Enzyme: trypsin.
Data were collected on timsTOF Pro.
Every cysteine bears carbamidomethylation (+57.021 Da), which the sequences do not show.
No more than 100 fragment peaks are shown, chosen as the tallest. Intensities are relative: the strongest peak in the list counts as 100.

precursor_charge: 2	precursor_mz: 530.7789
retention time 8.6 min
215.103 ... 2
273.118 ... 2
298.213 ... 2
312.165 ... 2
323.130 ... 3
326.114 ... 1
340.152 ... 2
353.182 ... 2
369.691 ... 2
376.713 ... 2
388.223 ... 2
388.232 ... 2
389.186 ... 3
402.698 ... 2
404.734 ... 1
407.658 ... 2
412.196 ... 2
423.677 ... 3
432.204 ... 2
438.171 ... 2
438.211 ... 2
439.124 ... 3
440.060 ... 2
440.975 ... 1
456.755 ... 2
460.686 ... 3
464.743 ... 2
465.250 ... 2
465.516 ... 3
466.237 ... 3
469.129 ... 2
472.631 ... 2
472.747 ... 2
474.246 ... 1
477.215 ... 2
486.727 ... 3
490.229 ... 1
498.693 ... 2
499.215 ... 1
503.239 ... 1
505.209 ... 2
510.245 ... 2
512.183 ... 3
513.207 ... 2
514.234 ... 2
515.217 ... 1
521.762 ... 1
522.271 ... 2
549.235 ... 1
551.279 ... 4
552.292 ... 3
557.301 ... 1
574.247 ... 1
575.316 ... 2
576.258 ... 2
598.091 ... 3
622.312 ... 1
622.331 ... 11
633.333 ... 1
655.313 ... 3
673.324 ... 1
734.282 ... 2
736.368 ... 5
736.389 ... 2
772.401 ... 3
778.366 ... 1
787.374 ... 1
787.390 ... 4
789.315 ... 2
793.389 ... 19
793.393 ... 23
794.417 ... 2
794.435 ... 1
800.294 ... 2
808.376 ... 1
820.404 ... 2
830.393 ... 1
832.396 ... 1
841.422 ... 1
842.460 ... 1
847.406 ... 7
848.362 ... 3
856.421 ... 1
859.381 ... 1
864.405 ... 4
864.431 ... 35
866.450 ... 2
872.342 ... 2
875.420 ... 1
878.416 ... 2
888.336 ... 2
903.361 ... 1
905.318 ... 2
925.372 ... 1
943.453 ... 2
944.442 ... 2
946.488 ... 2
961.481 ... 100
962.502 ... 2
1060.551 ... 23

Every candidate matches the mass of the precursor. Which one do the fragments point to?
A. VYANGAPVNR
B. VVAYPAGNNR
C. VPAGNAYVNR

Choice C, VPAGNAYVNR. Matched b and y ion counts: 4 for A, 2 for B and 8 for C.

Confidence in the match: 0.99
Peaks accounted for: 388.23 is y3; 622.33 is y5; 736.37 is y6; 793.39 is y7; 864.43 is y8; 961.48 is y9; 673.32 is b7; 772.40 is b8; 847.41 is y8-17; 944.44 is y9-17; 655.31 is b7-18; 522.27 is precursor-17^2+; 1060.55 is precursor